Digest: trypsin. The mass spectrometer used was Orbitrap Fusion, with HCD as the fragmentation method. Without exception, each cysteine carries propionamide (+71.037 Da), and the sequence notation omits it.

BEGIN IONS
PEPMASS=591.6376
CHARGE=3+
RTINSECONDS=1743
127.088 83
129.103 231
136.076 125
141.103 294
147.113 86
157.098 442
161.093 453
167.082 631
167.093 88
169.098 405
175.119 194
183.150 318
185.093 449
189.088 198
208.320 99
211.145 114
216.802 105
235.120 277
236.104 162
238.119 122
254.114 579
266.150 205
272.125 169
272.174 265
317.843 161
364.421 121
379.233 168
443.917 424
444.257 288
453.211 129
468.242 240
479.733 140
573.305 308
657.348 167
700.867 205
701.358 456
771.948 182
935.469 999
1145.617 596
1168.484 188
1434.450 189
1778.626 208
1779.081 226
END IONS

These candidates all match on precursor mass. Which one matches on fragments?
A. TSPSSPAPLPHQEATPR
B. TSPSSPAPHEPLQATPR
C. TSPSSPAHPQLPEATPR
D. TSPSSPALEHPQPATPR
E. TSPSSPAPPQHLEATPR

A

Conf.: confident
Assigned peaks:
ion	m/z
a2	161.093
y1	175.119
b2	189.088
SPS-H2O internal	254.114
PAP internal	266.150
SPS internal	272.125
y2	272.174
PAPL internal	379.233
y4	444.257
y8 2+	468.242
y5	573.305
y12 2+	657.348
y13 2+	700.867
y6	701.358
b10	935.469
y10	1145.617